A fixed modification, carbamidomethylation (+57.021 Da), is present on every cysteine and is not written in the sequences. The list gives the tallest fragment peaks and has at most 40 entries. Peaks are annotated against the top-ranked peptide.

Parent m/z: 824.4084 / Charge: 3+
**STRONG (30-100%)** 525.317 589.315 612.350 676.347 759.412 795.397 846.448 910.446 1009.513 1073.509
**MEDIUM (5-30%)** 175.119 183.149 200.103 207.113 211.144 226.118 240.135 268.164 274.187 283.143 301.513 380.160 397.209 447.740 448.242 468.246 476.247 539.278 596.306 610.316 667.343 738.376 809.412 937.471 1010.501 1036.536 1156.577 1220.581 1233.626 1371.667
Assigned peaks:
- 175.119: y1 +R
- 274.187: y2 +V
- 589.315: y5 +PAM[+15.9949]
- 676.347: y6 +S
- 910.446: y8 +SF
- 1073.509: y9 +Y
- 1220.581: y10 +F
- 240.135: b3 +AAP
- 539.278: b6 +LGE
- 610.316: b7 +A
- 667.343: b8 +G
- 738.376: b9 +A
- 809.412: b10 +A
- 937.471: b11 +Q
- 1036.536: b12 +V
- 525.317: y5-CH4SO
- 612.350: y6-CH4SO
- 759.412: y7-CH4SO
- 846.448: y8-CH4SO
- 1009.513: y9-CH4SO
- 1371.667: y13-CH4SO
- 1156.577: y23-NH3 2+
- 1233.626: b15-H2O
- 183.149: PL-CO internal
- 200.103: AQ internal
- 211.144: PL internal
- 268.164: PLG internal
- 397.209: PLGE internal
- 468.246: PLGEA internal
Top hit: AAPLGEAGAAQVGSAFYSFSPAM[+15.9949]VR
Probability: 99%
Alternatives: nothing close
Error: +3.3 ppm | Share of listed intensity explained: 81%

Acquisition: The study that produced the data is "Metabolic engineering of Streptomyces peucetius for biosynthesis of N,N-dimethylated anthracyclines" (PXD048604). Species sampled: Streptomyces peucetius subsp. caesius. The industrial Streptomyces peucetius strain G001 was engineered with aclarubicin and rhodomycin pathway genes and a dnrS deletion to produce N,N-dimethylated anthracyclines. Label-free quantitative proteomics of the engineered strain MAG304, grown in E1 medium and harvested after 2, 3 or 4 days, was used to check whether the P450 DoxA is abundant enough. Digestion was done with trypsin. Note that the data were acquired on Q Exactive HF with HCD fragmentation.